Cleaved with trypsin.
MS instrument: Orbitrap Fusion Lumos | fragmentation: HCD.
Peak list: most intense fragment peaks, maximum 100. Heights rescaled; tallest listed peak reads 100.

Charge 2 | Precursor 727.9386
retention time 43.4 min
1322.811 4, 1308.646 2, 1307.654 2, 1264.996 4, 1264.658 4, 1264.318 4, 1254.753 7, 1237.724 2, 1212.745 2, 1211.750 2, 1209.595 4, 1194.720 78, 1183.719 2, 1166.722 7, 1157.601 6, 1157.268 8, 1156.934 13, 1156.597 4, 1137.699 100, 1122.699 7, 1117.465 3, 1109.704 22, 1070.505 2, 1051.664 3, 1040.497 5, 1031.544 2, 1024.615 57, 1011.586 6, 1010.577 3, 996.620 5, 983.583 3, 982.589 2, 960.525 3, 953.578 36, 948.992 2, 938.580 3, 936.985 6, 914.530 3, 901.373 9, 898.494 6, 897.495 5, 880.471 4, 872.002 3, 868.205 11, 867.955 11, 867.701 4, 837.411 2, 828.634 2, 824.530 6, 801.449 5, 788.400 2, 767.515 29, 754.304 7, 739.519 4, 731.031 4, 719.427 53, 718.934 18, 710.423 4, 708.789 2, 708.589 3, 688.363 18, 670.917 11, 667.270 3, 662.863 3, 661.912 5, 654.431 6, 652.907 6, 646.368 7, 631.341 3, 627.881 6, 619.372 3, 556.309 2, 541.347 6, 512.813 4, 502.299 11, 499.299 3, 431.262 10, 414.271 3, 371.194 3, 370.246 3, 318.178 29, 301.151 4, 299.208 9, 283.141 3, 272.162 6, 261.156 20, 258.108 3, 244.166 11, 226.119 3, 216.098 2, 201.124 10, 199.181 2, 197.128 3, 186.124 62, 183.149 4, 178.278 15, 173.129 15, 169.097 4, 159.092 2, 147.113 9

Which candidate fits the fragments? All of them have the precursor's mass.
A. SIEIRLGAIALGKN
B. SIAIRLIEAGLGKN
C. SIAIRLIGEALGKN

The peptide is SIAIRLIGEALGKN (C). Matching the b and y ions to the spectrum gives 14 for A, 20 for B and 24 for C.

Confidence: 0.99
Annotated peaks: y2+ at 261.156; y3+ at 318.178; y4+ at 431.262; y5+ at 502.299; y6+ at 631.341; y7+ at 688.363; y8+ at 801.449; y9+ at 914.530; y11+ at 1183.719; y12+ at 1254.753; y12++ at 627.881; b2+ at 201.124; b3+ at 272.162; b5+ at 541.347; b6+ at 654.431; b7+ at 767.515; b8+ at 824.530; b9+ at 953.578; b10+ at 1024.615; b10++ at 512.813; b11+ at 1137.699; b12+ at 1194.720; b13+ at 1322.811; b13++ at 661.912; y3-NH3+ at 301.151; y12-NH3+ at 1237.724; y12-NH3++ at 619.372; b13-H2O++ at 652.907; a2+ at 173.129; a3+ at 244.166; a7+ at 739.519; a10+ at 996.620; a11+ at 1109.704; a12+ at 1166.722; parent-H2O++ at 718.934; parent-NH3++ at 719.427; int GK at 186.124; int GEA at 258.108; int LGK at 299.208; int ALGK at 370.246; int IGEA at 371.194